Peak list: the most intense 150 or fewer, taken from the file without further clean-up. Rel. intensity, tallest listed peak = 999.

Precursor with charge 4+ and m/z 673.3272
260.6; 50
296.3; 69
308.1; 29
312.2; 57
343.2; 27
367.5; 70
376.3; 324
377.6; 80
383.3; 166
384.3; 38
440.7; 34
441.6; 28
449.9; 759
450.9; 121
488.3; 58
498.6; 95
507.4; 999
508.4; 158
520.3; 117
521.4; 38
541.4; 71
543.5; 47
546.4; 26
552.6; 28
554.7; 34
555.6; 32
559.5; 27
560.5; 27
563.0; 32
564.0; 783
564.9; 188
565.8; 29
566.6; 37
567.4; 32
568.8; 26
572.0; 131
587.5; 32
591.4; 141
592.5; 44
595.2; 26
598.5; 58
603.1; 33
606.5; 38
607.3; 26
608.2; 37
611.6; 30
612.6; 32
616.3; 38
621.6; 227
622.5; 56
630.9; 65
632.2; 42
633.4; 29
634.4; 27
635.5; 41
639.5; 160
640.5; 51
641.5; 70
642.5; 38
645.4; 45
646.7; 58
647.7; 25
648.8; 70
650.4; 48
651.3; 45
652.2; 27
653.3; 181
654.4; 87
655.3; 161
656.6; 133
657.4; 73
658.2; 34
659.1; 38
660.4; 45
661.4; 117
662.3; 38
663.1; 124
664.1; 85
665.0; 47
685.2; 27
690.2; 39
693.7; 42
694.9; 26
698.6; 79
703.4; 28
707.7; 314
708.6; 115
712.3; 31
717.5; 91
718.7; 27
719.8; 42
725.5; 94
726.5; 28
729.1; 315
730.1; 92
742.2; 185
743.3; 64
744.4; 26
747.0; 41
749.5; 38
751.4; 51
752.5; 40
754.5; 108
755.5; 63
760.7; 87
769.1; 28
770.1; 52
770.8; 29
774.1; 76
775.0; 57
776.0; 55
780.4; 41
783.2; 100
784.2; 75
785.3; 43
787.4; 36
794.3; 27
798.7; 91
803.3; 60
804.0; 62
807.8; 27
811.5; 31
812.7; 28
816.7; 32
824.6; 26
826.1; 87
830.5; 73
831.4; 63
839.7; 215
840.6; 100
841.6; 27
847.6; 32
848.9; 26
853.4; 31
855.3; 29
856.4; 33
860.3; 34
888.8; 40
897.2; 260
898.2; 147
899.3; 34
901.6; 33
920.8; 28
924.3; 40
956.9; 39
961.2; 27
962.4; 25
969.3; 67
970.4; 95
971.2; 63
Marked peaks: 312.2: y2 +HR | 383.3: y3 +A | 520.3: y4 +H | 591.4: y5 +A | 751.4: y6 +C[Carbamidomethyl] | 376.3: y6++ | 449.9: y7++ +F | 507.4: y8++ +D | 564.0: y9++ +L | 639.5: y10++ +C[Trioxidation] | 725.5: y12++ +TA | 541.4: b5 | 754.5: b7 +GR | 572.0: b11++ | 621.6: b12++ +V | 707.7: b14++ +TA | 783.2: b15++ +C[Trioxidation] | 897.2: b17++ +LD | 970.4: b18++ +F | 663.1: b13-H2O++ | 839.7: b16++ or b23+++ | 384.3: y3 M+1 | 521.4: y4 M+1 | 592.5: y5 M+1 | 755.5: b7 M+1
Peptide call: LGLKEGRPFSGVTAC[Trioxidation]LDFC[Carbamidomethyl]AHAHR
Probability: 0.85
Modifications: trioxidation on C15 and carbamidomethylation on C19 | Molecular formula: C115H180N36O35S2 | Share of listed intensity explained: 44% | Bonds covered: 13 of 23 | Precursor neutral mass: 2689.280 Da | Stretches of unproven order: L1-E5, G6-R7, P8-G11, T13-A14, H23-R24

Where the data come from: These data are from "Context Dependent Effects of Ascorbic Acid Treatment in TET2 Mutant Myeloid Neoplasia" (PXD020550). The sample material stems from Homo sapiens. For digestion, trypsin was used. Run on LTQ Orbitrap Elite, fragmented with CID. Low-resolution MS/MS; allow 0.5 m/z on fragment masses.